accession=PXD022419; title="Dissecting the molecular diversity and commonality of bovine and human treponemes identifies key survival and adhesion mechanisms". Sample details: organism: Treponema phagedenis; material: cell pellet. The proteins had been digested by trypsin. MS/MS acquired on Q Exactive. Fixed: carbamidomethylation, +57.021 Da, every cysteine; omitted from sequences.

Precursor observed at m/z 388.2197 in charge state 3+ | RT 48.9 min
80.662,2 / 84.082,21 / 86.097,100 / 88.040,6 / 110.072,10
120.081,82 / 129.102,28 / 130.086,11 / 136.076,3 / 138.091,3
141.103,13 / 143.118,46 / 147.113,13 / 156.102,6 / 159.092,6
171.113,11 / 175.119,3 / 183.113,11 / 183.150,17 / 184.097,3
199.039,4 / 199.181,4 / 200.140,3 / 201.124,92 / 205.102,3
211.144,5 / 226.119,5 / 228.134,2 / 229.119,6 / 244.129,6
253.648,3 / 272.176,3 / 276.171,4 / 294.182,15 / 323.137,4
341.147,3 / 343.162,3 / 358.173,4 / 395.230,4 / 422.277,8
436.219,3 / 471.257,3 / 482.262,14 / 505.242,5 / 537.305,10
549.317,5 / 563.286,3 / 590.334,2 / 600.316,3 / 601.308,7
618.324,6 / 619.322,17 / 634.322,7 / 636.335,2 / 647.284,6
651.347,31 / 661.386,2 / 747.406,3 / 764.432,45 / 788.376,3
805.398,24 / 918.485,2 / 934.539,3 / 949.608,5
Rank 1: DLGLLNDKFK
Confidence: secure, 99%
Calculated mass: 1161.6394 Da
Backbone bonds with an ion: 7 of 9
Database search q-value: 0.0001
Protein: Putative peptidase (ygeY, A0A0B7GUD4)
Measured neutral mass: 1161.637 Da
Order not fixed by the main ion series: D1-L2, G3-L4
Peak identities: 147.113 y1, 294.182 y2, 422.277 y3, 537.305 y4, 651.347 y5, 764.432 y6, 934.539 y8, 229.119 b2, 129.102 y1-H2O, 130.086 y1-NH3, 276.171 y2-H2O, 634.322 y5-NH3, 747.406 y6-NH3, 88.040 a1, 201.124 a2, 143.118 internal-LG-CO, 171.113 internal-LG, 200.140 internal-LN-CO, 228.134 internal-LN, 244.129 internal-DK, 343.162 internal-LND, 358.173 internal-NDK, 471.257 internal-LNDK, 505.242 internal-NDKF, 84.082 imm. K-NH3, 86.097 imm. L/I, 120.081 imm. F
Likely co-fragmented peptide: FPLWHSTFK, 3+, precursor 388.21. Ions: 395.230 y3, 482.262 y4, 619.322 y5, 805.398 y6, 918.485 y7